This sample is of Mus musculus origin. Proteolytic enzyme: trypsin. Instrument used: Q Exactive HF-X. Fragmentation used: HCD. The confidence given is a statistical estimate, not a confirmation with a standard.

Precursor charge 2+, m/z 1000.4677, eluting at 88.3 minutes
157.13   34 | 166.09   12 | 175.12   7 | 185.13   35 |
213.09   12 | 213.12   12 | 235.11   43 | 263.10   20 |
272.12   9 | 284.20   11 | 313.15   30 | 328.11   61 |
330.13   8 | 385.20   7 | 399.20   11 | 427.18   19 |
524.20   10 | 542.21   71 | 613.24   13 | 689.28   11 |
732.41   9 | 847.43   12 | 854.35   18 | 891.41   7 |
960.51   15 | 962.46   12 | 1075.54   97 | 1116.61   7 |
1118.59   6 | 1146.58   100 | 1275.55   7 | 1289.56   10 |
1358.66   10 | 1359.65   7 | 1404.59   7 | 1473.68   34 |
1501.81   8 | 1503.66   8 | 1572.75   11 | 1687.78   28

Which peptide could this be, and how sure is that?
AIVEYRDLDAPDDVDFF (prob. 99%)

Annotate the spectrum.
a2 at 157.13 | y1 at 166.09 | b2 at 185.13 | int(PD) at 213.09 | int(DF-CO) at 235.11 | int(DF) at 263.10 | b3 at 284.20 | y2 at 313.15 | int(PDD) at 328.11 | int(DDV) at 330.13 | int(PDDV) at 427.18 | int(PDDVD) at 542.21 | int(PDDVDF) at 689.28 | b6 at 732.41 | b7 at 847.43 | y7 at 854.35 | b8 at 960.51 | b9 at 1075.54 | a10 at 1118.59 | b10 at 1146.58 | b12 at 1358.66 | b13 at 1473.68 | b14 at 1572.75 | b15 at 1687.78

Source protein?
Serrate RNA effector molecule homolog (Srrt, Q99MR6), residues 859 to 875.

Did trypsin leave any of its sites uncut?
1 found, after R6.

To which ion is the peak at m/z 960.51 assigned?
It is b8 at m/z 960.51: the first 8 residues (AIVEYRDL), charge 1+.

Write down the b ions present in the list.
b2, b3, b6, b7, b8, b9, b10, b12, b13, b14 and b15.